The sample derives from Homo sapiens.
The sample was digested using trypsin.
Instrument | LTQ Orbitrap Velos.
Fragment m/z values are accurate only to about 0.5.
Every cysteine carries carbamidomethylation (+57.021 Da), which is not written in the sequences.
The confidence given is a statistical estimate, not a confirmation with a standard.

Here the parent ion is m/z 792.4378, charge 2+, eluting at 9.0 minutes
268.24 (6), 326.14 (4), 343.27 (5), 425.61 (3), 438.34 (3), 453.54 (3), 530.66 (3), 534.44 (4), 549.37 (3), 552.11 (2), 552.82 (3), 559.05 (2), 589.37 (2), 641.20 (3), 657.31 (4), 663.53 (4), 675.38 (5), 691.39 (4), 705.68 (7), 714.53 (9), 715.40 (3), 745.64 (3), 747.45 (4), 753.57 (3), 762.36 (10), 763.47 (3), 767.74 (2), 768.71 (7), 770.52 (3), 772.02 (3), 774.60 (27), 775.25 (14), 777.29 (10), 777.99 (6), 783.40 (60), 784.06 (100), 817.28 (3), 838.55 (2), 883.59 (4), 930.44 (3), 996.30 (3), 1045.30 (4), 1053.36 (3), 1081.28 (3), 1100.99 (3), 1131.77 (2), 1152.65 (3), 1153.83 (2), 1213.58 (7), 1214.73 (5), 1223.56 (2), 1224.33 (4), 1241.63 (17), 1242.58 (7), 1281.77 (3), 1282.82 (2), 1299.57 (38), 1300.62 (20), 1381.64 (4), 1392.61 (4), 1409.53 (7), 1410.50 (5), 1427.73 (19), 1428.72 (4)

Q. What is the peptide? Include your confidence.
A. RKPASGGLAASSSAPAR (99%)

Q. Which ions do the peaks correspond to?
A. 268.24 (b2-NH3), 326.14 (y3-NH3), 343.27 (y3), 657.31 (y7-H2O), 675.38 (y7), 714.53 (y16++), 783.40 (p-H2O++), 817.28 (y9), 838.55 (b9), 930.44 (y10), 1152.65 (b13-H2O), 1153.83 (b13-H2O 13C), 1223.56 (b14-H2O), 1241.63 (b14), 1242.58 (b14 13C), 1281.77 (y15-H2O), 1282.82 (y15-H2O 13C), 1299.57 (y15), 1300.62 (y15 13C), 1392.61 (b16-NH3), 1427.73 (y16), 1428.72 (y16 13C)

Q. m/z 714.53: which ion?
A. It is y16++ at m/z 714.53: the last 16 residues (KPASGGLAASSSAPAR), charge 2+.

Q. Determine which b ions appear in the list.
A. b9 and b14.

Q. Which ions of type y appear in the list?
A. y3, y7, y9, y10, y15 and y16.

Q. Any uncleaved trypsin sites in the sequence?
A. Yes: after R1 (1 in all).